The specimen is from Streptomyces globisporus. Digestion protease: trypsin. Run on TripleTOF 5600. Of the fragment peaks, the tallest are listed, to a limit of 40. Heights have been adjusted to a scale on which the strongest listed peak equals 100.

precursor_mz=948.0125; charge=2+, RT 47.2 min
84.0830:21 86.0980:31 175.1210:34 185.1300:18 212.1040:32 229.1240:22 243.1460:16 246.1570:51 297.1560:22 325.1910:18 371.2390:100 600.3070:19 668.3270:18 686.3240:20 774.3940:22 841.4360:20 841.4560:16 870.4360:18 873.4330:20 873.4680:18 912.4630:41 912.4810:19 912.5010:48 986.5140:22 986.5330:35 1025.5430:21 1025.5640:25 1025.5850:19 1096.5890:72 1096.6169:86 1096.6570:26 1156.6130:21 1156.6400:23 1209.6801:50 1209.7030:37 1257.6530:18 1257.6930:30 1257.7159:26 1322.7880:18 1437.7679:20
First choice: AGTDLDLIAIALQGGDPVR, 99%
Calculated monoisotopic mass: 1894.0160 Da; Precursor mass error: -2.9 ppm; Explained intensity: 44%; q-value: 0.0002; Order taken from the database: G2-D6, L12-Q13, G14-D16, P17-V18
Peaks accounted for:
- y3, 371.2390
- y11, 1096.6169
- y18^2, 912.5010
- y12, 1209.7030
- y1, 175.1210
- b3-H2O, 212.1040
- Imm-L/I, 86.0980
- y10, 1025.5640
- b7, 686.3240
- y6, 600.3070
- y9, 912.4810
- y13, 1322.7880
- b7-H2O, 668.3270
- int. IA, 185.1300
- y8, 841.4560